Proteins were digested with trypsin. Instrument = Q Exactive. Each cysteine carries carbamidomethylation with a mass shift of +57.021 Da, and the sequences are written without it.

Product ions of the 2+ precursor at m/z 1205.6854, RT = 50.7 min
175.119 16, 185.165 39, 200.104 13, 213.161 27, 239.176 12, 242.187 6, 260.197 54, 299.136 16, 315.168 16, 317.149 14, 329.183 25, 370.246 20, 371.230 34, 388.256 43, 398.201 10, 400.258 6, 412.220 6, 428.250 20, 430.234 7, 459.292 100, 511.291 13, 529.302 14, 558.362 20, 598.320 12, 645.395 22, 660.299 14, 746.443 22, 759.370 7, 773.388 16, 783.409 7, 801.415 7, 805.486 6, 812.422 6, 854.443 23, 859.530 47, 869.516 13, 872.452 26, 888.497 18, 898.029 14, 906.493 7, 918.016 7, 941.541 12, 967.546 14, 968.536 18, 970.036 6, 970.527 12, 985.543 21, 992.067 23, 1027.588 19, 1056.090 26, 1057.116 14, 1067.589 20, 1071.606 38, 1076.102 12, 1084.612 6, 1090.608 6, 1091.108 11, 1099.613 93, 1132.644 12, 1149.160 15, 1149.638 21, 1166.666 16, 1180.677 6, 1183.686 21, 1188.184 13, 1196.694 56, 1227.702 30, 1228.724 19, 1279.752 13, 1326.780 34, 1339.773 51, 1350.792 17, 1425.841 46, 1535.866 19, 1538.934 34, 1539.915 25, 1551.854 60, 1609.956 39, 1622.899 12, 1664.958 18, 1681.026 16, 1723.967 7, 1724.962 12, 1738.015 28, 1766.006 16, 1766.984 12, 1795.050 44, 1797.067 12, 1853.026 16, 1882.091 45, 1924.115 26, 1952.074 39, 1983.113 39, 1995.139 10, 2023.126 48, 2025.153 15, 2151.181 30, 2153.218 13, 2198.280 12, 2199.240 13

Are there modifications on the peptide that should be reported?
No.

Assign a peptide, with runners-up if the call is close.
{"IVSGATSGGAALVVRPDITSVAQLK": "99%"}

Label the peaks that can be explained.
260.197 (y2), 388.256 (y3), 459.292 (y4), 558.362 (y5), 645.395 (y6), 746.443 (y7), 859.530 (y8), 1071.606 (y10), 1227.702 (y11), 1326.780 (y12), 1425.841 (y13), 1538.934 (y14), 1609.956 (y15), 805.486 (y15^2), 1681.026 (y16), 1738.015 (y17), 869.516 (y17^2), 1795.050 (y18), 898.029 (y18^2), 1882.091 (y19), 941.541 (y19^2), 1983.113 (y20), 992.067 (y20^2), 1027.588 (y21^2), 1056.090 (y22^2), 1099.613 (y23^2), 1149.160 (y24^2), 213.161 (b2), 428.250 (b5), 529.302 (b6), 801.415 (b10), 872.452 (b11), 985.543 (b12), 1084.612 (b13), 1183.686 (b14), 1339.773 (b15), 1551.854 (b17), 1664.958 (b18), 1766.006 (b19), 1853.026 (b20), 1952.074 (b21), 2023.126 (b22), 2151.181 (b23), 1076.102 (b23^2), 1132.644 (b24^2), 242.187 (y2-H2O), 370.246 (y3-H2O), 371.230 (y3-NH3), 1090.608 (y23-H2O^2), 1091.108 (y23-NH3^2), 511.291 (b6-H2O), 598.320 (b7-H2O), 783.409 (b10-H2O), 854.443 (b11-H2O), 918.016 (b20-H2O^2), 967.546 (b21-H2O^2), 1067.589 (b23-NH3^2), 185.165 (a2), 400.258 (a5), 1995.139 (a22), 1196.694 (parent-H2O^2), 200.104 (internal AQ), 315.168 (internal VSGA), 317.149 (internal SGAT)